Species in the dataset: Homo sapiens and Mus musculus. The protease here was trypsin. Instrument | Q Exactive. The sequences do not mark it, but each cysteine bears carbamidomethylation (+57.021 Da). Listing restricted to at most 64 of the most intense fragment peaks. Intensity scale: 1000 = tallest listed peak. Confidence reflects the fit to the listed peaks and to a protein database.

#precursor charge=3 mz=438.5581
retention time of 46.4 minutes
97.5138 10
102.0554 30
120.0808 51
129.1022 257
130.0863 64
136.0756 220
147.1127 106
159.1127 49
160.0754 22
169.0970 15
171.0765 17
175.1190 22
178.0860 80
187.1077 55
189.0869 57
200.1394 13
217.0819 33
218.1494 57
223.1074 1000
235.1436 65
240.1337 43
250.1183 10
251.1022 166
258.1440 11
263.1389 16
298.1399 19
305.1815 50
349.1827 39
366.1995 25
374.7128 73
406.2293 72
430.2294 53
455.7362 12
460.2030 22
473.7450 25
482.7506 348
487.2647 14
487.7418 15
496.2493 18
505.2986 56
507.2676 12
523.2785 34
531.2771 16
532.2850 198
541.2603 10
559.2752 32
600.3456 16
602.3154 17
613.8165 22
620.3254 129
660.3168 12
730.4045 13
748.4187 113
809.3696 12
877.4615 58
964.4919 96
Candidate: SYVSEKDVTSAK
Assignment confidence: 0.99
Modifications: none; Chemical formula: C56H92N14O22; Calculated mass: 1312.6511 Da; Backbone bonds with an ion: 11 of 11; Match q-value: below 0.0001; Protein match: Leucine-rich PPR motif-containing protein, mitochondrial (LRPPRC, P42704); Protein positions: 1327-1338; Protein's organism: Homo sapiens; Precursor neutral mass: 1312.652 Da
Annotation:
imm(E): 102.0554
y1-H2O+: 129.1022
y1-NH3+: 130.0863
imm(Y): 136.0756
y1+: 147.1127
int. VS-CO: 159.1127
int. VS-H2O: 169.0970
int. TS-H2O: 171.0765
int. VS: 187.1077
int. TS: 189.0869
y2-H2O+: 200.1394
int. SE: 217.0819
y2+: 218.1494
a2+: 223.1074
int. YV-CO: 235.1436
int. EK-H2O: 240.1337
b2+: 251.1022
int. EK: 258.1440
int. YV: 263.1389
y3+: 305.1815
y7-NH3++: 366.1995
y7++: 374.7128
y4+: 406.2293
y8-H2O++: 430.2294
int. SEKD: 460.2030
y9-H2O++: 473.7450
y9++: 482.7506
y5+: 505.2986
y10-H2O++: 523.2785
y10++: 532.2850
y6-H2O+: 602.3154
y11++: 613.8165
y6+: 620.3254
y7-H2O+: 730.4045
y7+: 748.4187
b7+: 809.3696
y8+: 877.4615
y9+: 964.4919